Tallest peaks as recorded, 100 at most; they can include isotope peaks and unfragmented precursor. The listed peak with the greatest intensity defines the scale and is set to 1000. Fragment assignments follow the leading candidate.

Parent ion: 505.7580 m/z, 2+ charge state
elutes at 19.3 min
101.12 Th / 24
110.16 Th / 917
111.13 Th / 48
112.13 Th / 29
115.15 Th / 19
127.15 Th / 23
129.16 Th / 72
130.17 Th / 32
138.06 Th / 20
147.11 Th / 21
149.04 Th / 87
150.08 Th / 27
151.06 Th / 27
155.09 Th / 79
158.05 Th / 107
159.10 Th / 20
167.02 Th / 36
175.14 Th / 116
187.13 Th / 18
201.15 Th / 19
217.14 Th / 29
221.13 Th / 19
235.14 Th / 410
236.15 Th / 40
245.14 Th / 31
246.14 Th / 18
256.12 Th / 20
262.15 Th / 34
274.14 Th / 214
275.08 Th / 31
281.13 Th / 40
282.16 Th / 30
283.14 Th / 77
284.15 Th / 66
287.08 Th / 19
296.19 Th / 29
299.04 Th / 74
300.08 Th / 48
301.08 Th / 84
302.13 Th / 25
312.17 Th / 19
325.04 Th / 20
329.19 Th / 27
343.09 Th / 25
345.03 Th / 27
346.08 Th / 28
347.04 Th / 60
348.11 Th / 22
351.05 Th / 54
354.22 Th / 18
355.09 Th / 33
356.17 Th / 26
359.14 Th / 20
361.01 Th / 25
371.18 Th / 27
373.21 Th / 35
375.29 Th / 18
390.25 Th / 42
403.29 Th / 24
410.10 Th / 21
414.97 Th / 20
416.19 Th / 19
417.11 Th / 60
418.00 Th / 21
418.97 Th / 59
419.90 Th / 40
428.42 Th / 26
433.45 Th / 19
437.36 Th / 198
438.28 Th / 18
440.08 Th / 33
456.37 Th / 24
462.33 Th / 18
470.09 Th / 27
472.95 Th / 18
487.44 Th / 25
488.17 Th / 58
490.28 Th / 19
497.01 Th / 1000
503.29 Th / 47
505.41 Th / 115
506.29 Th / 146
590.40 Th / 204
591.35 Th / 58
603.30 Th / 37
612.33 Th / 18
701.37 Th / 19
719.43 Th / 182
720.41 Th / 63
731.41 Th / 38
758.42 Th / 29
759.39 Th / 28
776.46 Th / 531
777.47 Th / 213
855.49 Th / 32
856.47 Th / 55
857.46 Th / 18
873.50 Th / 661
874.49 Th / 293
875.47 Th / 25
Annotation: 158.05 = y1-17; 175.14 = y1; 217.14 = b2-18; 235.14 = b2; 245.14 = y2-17; 262.15 = y2; 274.14 = b3-18; 373.21 = y3-17; 390.25 = y3; 403.29 = b4-18; 437.36 = y8^2; 497.01 = prec-18^2; 503.29 = y4; 590.40 = y5; 591.35 = y5 13C; 603.30 = b6-18; 719.43 = y6; 720.41 = y6 13C; 731.41 = b7-18; 758.42 = y7-18; 776.46 = y7; 777.47 = y7 13C; 855.49 = y8-18; 856.47 = y8-17; 857.46 = y8-17 13C; 873.50 = y8; 874.49 = y8 13C
ID: HPGESLQSR
Est. probability: 99%
Molecular formula: C41H67N15O15 | Bonds covered: 8 of 8 | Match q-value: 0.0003 | Source protein: Uncharacterized protein (Tb09.160.4750, Q38ET1) | Protein positions: 556-564 | Species: Trypanosoma brucei

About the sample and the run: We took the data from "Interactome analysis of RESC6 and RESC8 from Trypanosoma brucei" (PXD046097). Sampled organism(s): Trypanosoma brucei. Sample conditions: strain: procyclic form 29-13; material: mitochondrial extract; extract: streptavidin pulldown of biotinylated proteins; genotype: RESC6-TurboID, RESC14 RNAi. Peptides were produced with trypsin as the protease. The mass spectrometer used was Orbitrap Fusion Lumos, with HCD as the fragmentation method. Fragment masses are of low resolution, good to about 0.5 m/z.